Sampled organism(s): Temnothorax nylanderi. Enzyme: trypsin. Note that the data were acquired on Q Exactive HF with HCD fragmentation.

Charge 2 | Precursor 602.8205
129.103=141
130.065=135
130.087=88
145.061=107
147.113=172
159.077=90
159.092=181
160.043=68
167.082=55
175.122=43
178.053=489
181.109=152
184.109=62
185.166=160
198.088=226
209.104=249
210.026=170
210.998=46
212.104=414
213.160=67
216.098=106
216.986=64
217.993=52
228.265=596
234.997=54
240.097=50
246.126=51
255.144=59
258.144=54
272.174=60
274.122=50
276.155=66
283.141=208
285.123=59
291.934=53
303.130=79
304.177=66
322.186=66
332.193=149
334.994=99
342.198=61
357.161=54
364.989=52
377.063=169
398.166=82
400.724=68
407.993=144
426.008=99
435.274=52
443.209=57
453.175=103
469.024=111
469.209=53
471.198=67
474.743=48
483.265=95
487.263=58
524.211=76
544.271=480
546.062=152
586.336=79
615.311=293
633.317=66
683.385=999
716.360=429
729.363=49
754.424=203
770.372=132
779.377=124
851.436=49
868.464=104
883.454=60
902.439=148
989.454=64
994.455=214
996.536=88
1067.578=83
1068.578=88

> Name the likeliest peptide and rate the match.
{"HALIHLDEEK": 0.99}

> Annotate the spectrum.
{"y1-H2O": 129.103, "y1-NH3": 130.087, "y1": 147.113, "a2": 181.109, "b2": 209.104, "y2-H2O": 258.144, "y2": 276.155, "b3-H2O": 304.177, "b3": 322.186, "b7^2": 400.724, "b4": 435.274, "y5-H2O": 615.311, "y5": 633.317, "y6": 770.372, "y7": 883.454, "y8": 996.536, "y9": 1067.578, "y9 iso1": 1068.578}

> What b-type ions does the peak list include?
b2, b3, b4 and b7.

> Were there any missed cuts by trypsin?
None were missed.

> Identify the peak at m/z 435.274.
The ion observed at m/z 435.274 is b4. It represents the first 4 residues (HALI), charge 1+.

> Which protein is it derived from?
Apolipophorins (LOC112453878, A0A6J1PMU0, Temnothorax curvispinosus), residues 2422 to 2431; the same sequence is also encoded elsewhere (other genes: 1).